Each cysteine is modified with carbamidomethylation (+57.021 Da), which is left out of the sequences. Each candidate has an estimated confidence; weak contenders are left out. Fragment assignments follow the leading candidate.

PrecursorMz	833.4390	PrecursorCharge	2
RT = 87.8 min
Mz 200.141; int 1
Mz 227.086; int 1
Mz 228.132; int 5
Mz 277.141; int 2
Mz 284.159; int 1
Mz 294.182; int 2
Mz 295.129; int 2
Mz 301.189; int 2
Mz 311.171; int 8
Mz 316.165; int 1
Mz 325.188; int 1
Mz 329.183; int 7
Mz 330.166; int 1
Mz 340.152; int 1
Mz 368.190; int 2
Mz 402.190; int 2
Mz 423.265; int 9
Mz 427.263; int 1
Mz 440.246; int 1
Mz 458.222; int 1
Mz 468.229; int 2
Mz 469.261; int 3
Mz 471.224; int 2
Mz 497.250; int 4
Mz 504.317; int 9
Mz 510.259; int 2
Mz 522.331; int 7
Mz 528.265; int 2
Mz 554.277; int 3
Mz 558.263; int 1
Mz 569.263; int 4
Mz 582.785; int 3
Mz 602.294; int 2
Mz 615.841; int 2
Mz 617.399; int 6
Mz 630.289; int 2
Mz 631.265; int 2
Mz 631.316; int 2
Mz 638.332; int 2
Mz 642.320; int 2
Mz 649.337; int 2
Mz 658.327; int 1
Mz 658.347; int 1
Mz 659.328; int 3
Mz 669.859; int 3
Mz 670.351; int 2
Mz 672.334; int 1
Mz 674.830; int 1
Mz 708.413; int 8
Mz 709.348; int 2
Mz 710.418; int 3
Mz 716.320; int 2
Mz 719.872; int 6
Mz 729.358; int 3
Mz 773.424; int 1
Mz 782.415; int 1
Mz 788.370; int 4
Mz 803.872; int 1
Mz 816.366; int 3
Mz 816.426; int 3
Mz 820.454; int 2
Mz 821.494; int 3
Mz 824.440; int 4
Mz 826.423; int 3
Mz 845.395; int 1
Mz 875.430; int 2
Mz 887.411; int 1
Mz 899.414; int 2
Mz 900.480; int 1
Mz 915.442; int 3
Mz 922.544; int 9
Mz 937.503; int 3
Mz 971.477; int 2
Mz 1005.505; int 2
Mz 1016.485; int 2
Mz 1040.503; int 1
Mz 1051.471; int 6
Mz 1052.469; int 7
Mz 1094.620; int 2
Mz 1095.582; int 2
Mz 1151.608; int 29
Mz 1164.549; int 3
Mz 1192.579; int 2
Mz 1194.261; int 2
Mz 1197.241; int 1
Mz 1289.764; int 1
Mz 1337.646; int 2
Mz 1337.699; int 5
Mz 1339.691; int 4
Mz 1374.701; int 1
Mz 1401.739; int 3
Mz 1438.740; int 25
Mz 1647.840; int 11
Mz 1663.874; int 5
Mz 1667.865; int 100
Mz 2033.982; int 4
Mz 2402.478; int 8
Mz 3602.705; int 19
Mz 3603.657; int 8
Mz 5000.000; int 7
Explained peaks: 423.265 is y3 +YLK | 522.331 is y4 +V | 708.413 is y5 +W | 821.494 is y6 +L | 922.544 is y7 +T | 1151.608 is y10 +GGD | 1337.699 is y11 +W | 1438.740 is y12 +T | 719.872 is y12++ | 228.132 is b2 +NI | 329.183 is b3 +T | 845.395 is b8 | 504.317 is y4-H2O | 311.171 is b3-H2O | 497.250 is b4-H2O | 554.277 is b5-H2O | 200.141 is a2 | 301.189 is a3 | 824.440 is precursor-H2O++ | 330.166 is internal DTL
Putative IDs: {"NITWGGDTLWVYLK": "near certain"}
Modified residues: none
Formula: C80H116N18O21
Precursor error: +4.3 ppm
Share of listed intensity explained: 31%
Backbone bonds with an ion: 8 of 13
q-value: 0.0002
Protein match: Cytochrome c domain-containing protein (EDS130_LOCUS17912, A0A814L4T5)
Measured neutral mass: 1664.863 Da

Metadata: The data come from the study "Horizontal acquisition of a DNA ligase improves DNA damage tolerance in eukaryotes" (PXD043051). The analysed material came from Adineta vaga. Sample conditions: material: whole animal soluble protein extract. The proteins underwent trypsin digestion. The instrument used was timsTOF Pro.